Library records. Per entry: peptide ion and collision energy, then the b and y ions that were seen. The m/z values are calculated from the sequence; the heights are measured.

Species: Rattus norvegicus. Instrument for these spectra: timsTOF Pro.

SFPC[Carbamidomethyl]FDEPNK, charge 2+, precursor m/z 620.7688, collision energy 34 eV
[261.156,56] <y2>
[358.208,100] <y3>
[492.191,76] <b4>
[602.278,85] <y5>
[749.346,92] <y6>
[909.377,93] <y7>
[1006.430,92] <y8>

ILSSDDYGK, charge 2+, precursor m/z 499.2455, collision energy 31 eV
[227.175,5] <b2>
[314.207,9] <b3>
[367.198,21] <y3>
[482.225,11] <y4>
[597.251,7] <y5>
[631.293,3] <b6>
[684.284,23] <y6>
[771.316,100] <y7>
[884.400,59] <y8>

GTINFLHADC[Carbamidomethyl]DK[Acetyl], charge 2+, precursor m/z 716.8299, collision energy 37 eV
[304.150,61] <y2>
[386.203,46] <b4>
[464.181,100] <y3>
[533.272,46] <b5>
[579.208,54] <y4>
[646.356,29] <b6>
[650.245,58] <y5>
[783.415,37] <b7>
[787.304,25] <y6>
[854.452,34] <b8>
[900.388,41] <y7>
[969.479,54] <b9>
[1047.456,40] <y8>
[1129.510,9] <b10>
[1161.499,25] <y9>
[1244.536,21] <b11>

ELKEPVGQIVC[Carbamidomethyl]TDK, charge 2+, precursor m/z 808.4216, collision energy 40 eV
[371.229,61] <b3>
[500.271,58] <b4>
[523.218,58] <y4>
[622.286,100] <y5>
[696.393,78] <b6>
[920.451,72] <y8>
[1116.572,76] <y10>
[1245.614,88] <y11>
[1373.709,53] <y12>

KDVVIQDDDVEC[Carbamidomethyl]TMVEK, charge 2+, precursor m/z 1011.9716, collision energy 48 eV
[375.224,100] <y3>
[442.266,26] <b4>
[555.350,26] <b5>
[607.312,36] <y5>
[683.409,34] <b6>
[1028.490,22] <b9>
[1127.558,10] <b10>
[1256.600,79] <b11>
[1340.534,20] <y11>
[1468.593,41] <y12>
[1581.677,10] <y13>

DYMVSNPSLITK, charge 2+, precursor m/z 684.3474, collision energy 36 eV
[410.138,70] <b3>
[561.361,100] <y5>
[658.413,36] <y6>
[772.456,43] <y7>
[859.488,36] <y8>
[958.557,62] <y9>
[1089.597,62] <y10>

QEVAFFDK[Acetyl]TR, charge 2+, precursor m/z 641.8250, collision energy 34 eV
[258.108,45] <b2>
[276.167,41] <y2>
[357.177,79] <b3>
[428.214,31] <b4>
[446.272,30] <y3>
[561.299,80] <y4>
[708.367,100] <y5>
[837.378,35] <b7>
[855.436,64] <y6>
[926.473,66] <y7>
[1025.542,5] <y8>
[1154.584,13] <y9>

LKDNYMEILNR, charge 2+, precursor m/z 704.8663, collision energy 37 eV
[289.162,45] <y2>
[357.213,100] <b3>
[402.246,74] <y3>
[471.256,37] <b4>
[515.330,32] <y4>
[634.320,34] <b5>
[644.373,51] <y5>
[765.360,35] <b6>
[775.413,65] <y6>
[938.476,38] <y7>
[1007.487,31] <b8>
[1052.519,21] <y8>
[1167.546,33] <y9>
[1234.614,34] <b10>
[1295.641,8] <y10>

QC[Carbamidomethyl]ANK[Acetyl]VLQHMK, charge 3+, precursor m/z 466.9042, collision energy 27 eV
[278.153,38] <y2>
[289.096,37] <b2>
[360.134,33] <b3>
[378.215,72] <y6++>
[415.212,42] <y3>
[463.268,62] <y7++>
[474.177,37] <b4>
[520.289,41] <y8++>
[543.271,56] <y4>
[555.808,54] <y9++>
[635.823,68] <y10++>
[644.282,42] <b5>
[656.355,100] <y5>
[743.350,31] <b6>
[755.423,88] <y6>
[925.529,22] <y7>
[1039.572,15] <y8>

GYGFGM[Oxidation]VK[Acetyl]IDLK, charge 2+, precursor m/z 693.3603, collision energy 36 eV
[221.092,29] <b2>
[260.197,26] <y2>
[278.114,32] <b3>
[375.224,77] <y3>
[482.203,44] <b5>
[488.308,27] <y4>
[629.239,19] <b6>
[658.413,100] <y5>
[728.307,35] <b7>
[757.482,39] <y6>
[898.413,23] <b8>
[904.517,23] <y7>
[961.539,70] <y8>
[1011.497,22] <b9>
[1108.607,32] <y9>
[1126.524,41] <b10>
[1165.629,47] <y10>

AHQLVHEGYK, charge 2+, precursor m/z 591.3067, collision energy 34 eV
[209.103,20] <b2>
[310.176,19] <y2>
[337.162,44] <b3>
[367.198,25] <y3>
[450.246,40] <b4>
[496.240,34] <y4>
[549.314,26] <b5>
[633.299,100] <y5>
[686.373,23] <b6>
[732.367,17] <y6>
[815.416,18] <b7>
[845.452,42] <y7>
[872.437,8] <b8>
[973.510,42] <y8>
[1035.501,34] <b9>